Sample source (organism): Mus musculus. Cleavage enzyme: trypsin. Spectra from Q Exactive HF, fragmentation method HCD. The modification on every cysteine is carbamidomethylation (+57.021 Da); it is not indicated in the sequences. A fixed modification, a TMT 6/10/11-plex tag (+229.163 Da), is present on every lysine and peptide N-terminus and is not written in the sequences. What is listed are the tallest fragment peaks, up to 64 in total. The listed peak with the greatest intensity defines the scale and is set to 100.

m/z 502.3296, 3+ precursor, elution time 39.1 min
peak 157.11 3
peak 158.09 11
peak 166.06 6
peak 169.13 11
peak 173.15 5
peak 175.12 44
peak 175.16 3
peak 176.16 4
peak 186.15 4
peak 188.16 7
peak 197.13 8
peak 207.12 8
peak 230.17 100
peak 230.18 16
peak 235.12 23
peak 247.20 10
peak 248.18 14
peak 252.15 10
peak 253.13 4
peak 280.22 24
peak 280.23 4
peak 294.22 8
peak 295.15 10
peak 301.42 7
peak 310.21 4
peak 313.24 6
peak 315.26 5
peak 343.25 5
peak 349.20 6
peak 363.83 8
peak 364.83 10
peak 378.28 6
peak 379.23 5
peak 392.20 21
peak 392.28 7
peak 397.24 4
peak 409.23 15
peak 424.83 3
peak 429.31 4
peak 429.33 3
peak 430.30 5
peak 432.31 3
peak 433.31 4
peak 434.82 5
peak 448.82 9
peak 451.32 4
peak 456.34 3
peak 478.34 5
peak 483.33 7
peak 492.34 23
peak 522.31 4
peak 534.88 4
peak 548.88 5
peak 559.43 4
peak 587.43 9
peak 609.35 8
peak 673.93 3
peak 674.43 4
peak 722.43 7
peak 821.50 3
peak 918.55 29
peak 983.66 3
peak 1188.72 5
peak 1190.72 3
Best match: KPVLSLPHR
How sure: firm
Mods: only the fixed ones
Molecular formula: C64[13C]8H123N17[15N]2O15
Calculated mass: 1503.9655 Da
Precursor mass error: +1.0 ppm
Matched intensity: 55%
Bonds covered: 7 of 8
From protein: IQ motif and SEC7 domain-containing protein 2 (Iqsec2, Q5DU25)
Precursor neutral mass: 1503.967 Da
Peak labels:
175.12 → y1
409.23 → y3
522.31 → y4
609.35 → y5
722.43 → y6
821.50 → y7
918.55 → y8
587.43 → b1
294.22 → b1++
392.28 → b3++
448.82 → b4++
983.66 → b5
492.34 → b5++
548.88 → b6++
157.11 → y1-H2O
158.09 → y1-NH3
295.15 → y2-NH3
392.20 → y3-NH3
483.33 → b5-H2O++
559.43 → a1
310.21 → internal-PVL
397.24 → internal-PVLS
230.17 → intact tag